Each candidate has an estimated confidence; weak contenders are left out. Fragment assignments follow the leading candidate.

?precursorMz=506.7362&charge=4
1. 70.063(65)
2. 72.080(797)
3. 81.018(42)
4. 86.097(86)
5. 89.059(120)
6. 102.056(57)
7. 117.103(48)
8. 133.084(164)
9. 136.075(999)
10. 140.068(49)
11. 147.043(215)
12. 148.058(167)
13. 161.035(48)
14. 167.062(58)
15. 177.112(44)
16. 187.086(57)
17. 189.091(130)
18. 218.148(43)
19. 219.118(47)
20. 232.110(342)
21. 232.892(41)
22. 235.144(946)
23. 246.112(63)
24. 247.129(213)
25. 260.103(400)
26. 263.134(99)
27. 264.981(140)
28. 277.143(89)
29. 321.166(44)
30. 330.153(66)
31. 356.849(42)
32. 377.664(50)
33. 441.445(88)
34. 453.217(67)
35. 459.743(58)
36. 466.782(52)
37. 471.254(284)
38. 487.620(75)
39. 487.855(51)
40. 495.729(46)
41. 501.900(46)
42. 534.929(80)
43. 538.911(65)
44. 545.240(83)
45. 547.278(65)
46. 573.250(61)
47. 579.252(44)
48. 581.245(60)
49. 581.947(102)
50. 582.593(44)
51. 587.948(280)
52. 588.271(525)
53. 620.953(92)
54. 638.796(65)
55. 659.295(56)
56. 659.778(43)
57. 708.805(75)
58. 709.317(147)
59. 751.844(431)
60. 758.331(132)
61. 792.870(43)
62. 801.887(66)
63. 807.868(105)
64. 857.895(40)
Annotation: none
Plausible peptides: unknown

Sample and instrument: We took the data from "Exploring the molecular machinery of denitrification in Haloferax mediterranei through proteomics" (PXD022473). The sample under study is from Haloferax mediterranei ATCC 33500. Sample details: strain: R-4 (ATCC 33500); material: membrane fraction (detergent micelles); genotype: wild type; treatment: anaerobic with 50 mM nitrate (denitrifying); time: 6 days anaerobic incubation; medium: 20% salt water with 0.5% yeast extract; extract: Triton X-100 solubilised membrane proteins; method: reversed-phase peptide LC, positive ESI QTOF, Auto MS/MS. Digestion of the proteins employed trypsin. For these spectra the fragmentation method was CID.